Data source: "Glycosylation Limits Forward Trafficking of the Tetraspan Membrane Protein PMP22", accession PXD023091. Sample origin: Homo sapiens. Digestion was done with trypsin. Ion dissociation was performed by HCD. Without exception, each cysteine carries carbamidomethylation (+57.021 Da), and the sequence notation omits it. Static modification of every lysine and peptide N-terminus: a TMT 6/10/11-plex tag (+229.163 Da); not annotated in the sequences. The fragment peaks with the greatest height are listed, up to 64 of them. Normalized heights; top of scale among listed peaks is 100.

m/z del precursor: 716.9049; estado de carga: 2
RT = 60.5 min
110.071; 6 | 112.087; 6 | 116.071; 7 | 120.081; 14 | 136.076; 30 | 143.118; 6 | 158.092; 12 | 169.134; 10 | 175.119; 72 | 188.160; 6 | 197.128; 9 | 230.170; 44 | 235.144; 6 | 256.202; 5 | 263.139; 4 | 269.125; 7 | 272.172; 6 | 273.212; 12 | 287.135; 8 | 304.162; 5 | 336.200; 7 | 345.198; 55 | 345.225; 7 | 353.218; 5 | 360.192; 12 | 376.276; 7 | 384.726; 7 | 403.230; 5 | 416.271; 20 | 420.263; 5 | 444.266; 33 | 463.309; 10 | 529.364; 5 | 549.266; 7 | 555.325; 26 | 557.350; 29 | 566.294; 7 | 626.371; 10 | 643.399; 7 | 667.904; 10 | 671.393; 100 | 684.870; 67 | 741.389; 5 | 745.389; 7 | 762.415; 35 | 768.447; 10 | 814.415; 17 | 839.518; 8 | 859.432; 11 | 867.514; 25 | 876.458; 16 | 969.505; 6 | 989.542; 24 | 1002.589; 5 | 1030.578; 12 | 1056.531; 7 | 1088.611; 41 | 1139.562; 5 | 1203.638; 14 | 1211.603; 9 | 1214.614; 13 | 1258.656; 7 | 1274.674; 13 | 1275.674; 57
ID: DVLNPVYVER
Certainty: 99%
Competing matches: nothing close
Molecular formula: C62[13C]4H106N15[15N]O19
Calculated monoisotopic mass: 1431.7925 Da
Mass error: +1.9 ppm
Explained intensity: 63%
Protein: Nondiscriminating glutamyl-tRNA synthetase EARS2, mitochondrial (EARS2, Q5JPH6)
Protein positions: 392-401
Protein's organism: Homo sapiens
Order taken from the database: none
Assignments:
110.071; 6 [?] | 112.087; 6 [imm. R-NH3] | 116.071; 7 [?] | 120.081; 14 [?] | 136.076; 30 [imm. Y] | 143.118; 6 [?] | 158.092; 12 [y(1)-NH3] | 169.134; 10 [int. PV-CO] | 175.119; 72 [y(1)] | 188.160; 6 [?] | 197.128; 9 [int. PV] | 230.170; 44 [whole tag] | 235.144; 6 [int. VY-CO] | 256.202; 5 [?] | 263.139; 4 [int. VY] | 269.125; 7 [?] | 272.172; 6 [?] | 273.212; 12 [?] | 287.135; 8 [y(2)-NH3] | 304.162; 5 [y(2)] | 336.200; 7 [?] | 345.198; 55 [b(1)] | 345.225; 7 [?] | 353.218; 5 [?] | 360.192; 12 [int. PVY] | 376.276; 7 [?] | 384.726; 7 [?] | 403.230; 5 [y(3)] | 416.271; 20 [a(2)] | 420.263; 5 [?] | 444.266; 33 [b(2)] | 463.309; 10 [?] | 529.364; 5 [?] | 549.266; 7 [y(4)-NH3] | 555.325; 26 [?] | 557.350; 29 [b(3)] | 566.294; 7 [y(4)] | 626.371; 10 [?] | 643.399; 7 [a(4)] | 667.904; 10 [?] | 671.393; 100 [b(4)] | 684.870; 67 [?] | 741.389; 5 [?] | 745.389; 7 [y(6)-NH3] | 762.415; 35 [y(6)] | 768.447; 10 [b(5)] | 814.415; 17 [?] | 839.518; 8 [a(6)] | 859.432; 11 [y(7)-NH3] | 867.514; 25 [b(6)] | 876.458; 16 [y(7)] | 969.505; 6 [?] | 989.542; 24 [y(8)] | 1002.589; 5 [a(7)] | 1030.578; 12 [b(7)] | 1056.531; 7 [?] | 1088.611; 41 [y(9)] | 1139.562; 5 [?] | 1203.638; 14 [?] | 1211.603; 9 [?] | 1214.614; 13 [?] | 1258.656; 7 [?] | 1274.674; 13 [?] | 1275.674; 57 [?]